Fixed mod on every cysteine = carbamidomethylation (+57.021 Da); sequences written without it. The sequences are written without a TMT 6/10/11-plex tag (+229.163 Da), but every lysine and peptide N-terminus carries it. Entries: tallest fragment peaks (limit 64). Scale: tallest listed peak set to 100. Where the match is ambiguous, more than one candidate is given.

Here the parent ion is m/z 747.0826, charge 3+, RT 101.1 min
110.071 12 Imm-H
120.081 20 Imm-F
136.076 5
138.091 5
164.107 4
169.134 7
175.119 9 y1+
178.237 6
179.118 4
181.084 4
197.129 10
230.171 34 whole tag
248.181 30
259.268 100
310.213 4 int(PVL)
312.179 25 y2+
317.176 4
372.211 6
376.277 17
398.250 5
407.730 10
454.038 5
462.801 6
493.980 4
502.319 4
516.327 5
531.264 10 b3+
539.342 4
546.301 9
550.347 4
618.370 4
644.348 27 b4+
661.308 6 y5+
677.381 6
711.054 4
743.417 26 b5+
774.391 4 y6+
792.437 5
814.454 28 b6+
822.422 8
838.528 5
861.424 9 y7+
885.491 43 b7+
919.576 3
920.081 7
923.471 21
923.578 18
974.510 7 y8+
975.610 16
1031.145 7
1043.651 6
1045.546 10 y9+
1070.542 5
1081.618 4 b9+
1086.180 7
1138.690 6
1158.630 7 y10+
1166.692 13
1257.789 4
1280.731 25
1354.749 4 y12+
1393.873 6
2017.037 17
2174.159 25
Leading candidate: DGEIVAAPVLALSLSFDHR, 0.99
Modifications: only the fixed ones; Chemical formula: C98[13C]4H164N25[15N]O30; Mass error: +2.2 ppm; Explained intensity: 38%; Bond coverage: 13 of 18; Taxon: Bacillus subtilis; Neutral mass: 2238.226 Da

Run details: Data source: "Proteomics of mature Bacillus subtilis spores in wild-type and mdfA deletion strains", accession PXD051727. The sample was prepared from Bacillus subtilis PY79. Recorded for this sample: strain: PY79; material: mature spores; extract: high pH reversed-phase peptide fraction; fraction: 7. For digestion, trypsin was used. Instrument of acquisition: Orbitrap Fusion.